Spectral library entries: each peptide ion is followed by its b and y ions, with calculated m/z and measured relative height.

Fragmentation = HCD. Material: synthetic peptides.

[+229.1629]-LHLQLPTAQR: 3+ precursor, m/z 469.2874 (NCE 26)
```
peak 175.119 I=2 "y1"
peak 240.660 I=4 "b2++"
peak 286.661 I=25 "y5++"
peak 297.202 I=5 "b3++"
peak 343.203 I=4 "y6++"
peak 343.254 I=3 "b1"
peak 361.232 I=100 "b4++"
peak 374.215 I=3 "y3"
peak 417.774 I=26 "b5++"
peak 463.775 I=1 "y8++"
peak 475.262 I=7 "y4"
peak 480.313 I=24 "b2"
peak 572.315 I=88 "y5"
peak 593.397 I=17 "b3"
peak 685.399 I=18 "y6"
peak 721.456 I=11 "b4"
peak 813.458 I=6 "y7"
peak 834.540 I=8 "b5"
```

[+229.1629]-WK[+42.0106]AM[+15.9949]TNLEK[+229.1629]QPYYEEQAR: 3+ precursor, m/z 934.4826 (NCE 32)
```
peak 175.119 I=70 "y1"
peak 246.156 I=12 "y2"
peak 374.215 I=46 "y3"
peak 416.250 I=58 "b1"
peak 503.257 I=57 "y4"
peak 586.355 I=59 "b2"
peak 632.300 I=15 "y5"
peak 657.392 I=33 "b3"
peak 770.901 I=58 "y10++"
peak 795.363 I=18 "y6"
peak 804.428 I=10 "b4"
peak 809.955 I=31 "b9++"
peak 835.423 I=16 "y11++"
peak 873.984 I=53 "b10++"
peak 891.965 I=8 "y12++"
peak 948.986 I=46 "y13++"
peak 999.510 I=6 "y14++"
peak 1019.518 I=9 "b6"
peak 1055.479 I=100 "y8"
peak 1183.538 I=26 "y9"
peak 1193.599 I=7 "y17++"
peak 1214.617 I=8 "b15++"
peak 1261.645 I=11 "b8"
peak 1314.164 I=7 "b17++"
peak 1540.796 I=7 "y10"
```

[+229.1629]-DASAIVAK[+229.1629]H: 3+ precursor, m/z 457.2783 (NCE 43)
```
peak 156.077 I=68 "y1"
peak 257.171 I=3 "y2++"
peak 292.690 I=2 "y3++"
peak 345.197 I=15 "b1"
peak 416.234 I=17 "b2"
peak 503.266 I=71 "b3"
peak 513.335 I=15 "y2"
peak 574.303 I=100 "b4"
peak 584.372 I=19 "y3"
peak 683.440 I=8 "y4"
peak 687.387 I=28 "b5"
peak 786.456 I=6 "b6"
peak 857.493 I=2 "b7"
```

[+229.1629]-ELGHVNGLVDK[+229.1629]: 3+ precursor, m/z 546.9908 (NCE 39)
```
peak 333.692 I=95 "b4++"
peak 359.213 I=14 "b1"
peak 376.276 I=71 "y1"
peak 383.226 I=13 "b5++"
peak 440.248 I=22 "b6++"
peak 468.759 I=47 "b7++"
peak 472.297 I=13 "b2"
peak 491.303 I=59 "y2"
peak 525.301 I=3 "b8++"
peak 529.318 I=100 "b3"
peak 590.371 I=54 "y3"
peak 632.348 I=2 "b10++"
peak 666.377 I=46 "b4"
peak 703.455 I=8 "y4"
peak 760.477 I=16 "y5"
peak 765.446 I=4 "b5"
peak 874.520 I=14 "y6"
peak 936.510 I=1 "b7"
peak 973.588 I=2 "y7"
```

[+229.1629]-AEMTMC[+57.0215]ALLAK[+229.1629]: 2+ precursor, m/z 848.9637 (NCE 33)
```
peak 301.207 I=47 "b1"
peak 376.276 I=100 "y1"
peak 430.250 I=85 "b2"
peak 447.313 I=91 "y2"
peak 560.397 I=60 "y3"
peak 561.290 I=45 "b3"
peak 634.342 I=8 "y9++"
peak 662.338 I=46 "b4"
peak 673.481 I=35 "y4"
peak 744.518 I=26 "y5"
peak 793.379 I=31 "b5"
peak 904.549 I=33 "y6"
peak 953.409 I=28 "b6"
peak 1024.446 I=43 "b7"
peak 1035.589 I=20 "y7"
peak 1136.637 I=20 "y8"
peak 1137.530 I=43 "b8"
peak 1250.615 I=30 "b9"
peak 1267.677 I=15 "y9"
peak 1321.652 I=18 "b10"
peak 1396.720 I=11 "y10"
```